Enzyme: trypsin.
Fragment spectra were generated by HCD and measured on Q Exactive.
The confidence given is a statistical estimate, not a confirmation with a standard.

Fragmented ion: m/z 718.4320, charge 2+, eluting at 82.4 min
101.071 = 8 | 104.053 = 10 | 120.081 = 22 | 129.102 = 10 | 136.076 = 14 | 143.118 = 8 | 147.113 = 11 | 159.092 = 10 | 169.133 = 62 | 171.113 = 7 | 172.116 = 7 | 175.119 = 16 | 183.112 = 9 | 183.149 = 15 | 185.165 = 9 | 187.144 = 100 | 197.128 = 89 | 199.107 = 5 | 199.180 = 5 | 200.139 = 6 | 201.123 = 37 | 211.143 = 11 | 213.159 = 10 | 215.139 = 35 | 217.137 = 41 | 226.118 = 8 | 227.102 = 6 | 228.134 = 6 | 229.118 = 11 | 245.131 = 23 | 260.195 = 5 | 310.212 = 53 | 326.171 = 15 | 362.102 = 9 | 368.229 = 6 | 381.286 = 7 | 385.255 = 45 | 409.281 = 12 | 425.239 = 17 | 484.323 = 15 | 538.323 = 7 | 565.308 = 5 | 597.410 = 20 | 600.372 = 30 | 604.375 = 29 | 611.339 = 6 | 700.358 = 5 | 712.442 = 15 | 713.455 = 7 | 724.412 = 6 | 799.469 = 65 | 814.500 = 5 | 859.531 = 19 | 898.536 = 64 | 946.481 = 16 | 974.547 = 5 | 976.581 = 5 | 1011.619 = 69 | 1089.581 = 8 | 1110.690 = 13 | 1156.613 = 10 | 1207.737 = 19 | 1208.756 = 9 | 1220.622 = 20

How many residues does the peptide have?
13 amino acid residues.

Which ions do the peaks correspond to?
175.12 = y1+ +R, 385.26 = y3+ +PI, 484.32 = y4+ +V, 597.41 = y5+ +L, 799.47 = y7+ +SD, 898.54 = y8+ +V, 1011.62 = y9+ +I, 1110.69 = y10+ +V, 1207.74 = y11+ +P, 604.38 = y11++, 229.12 = b2+ +DI, 326.17 = b3+ +P, 425.24 = b4+ +V, 538.32 = b5+ +I, 368.23 = y3-NH3+, 201.12 = a2+, 310.21 = internal IPV, 409.28 = internal PVIV, 611.34 = internal PVIVSD

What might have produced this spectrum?
DIPVIVSDLVPIR
Assignment confidence: firm

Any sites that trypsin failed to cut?
None.

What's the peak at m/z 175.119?
The ion observed at m/z 175.119 is y1+. It represents the last residue (R), charge 1+.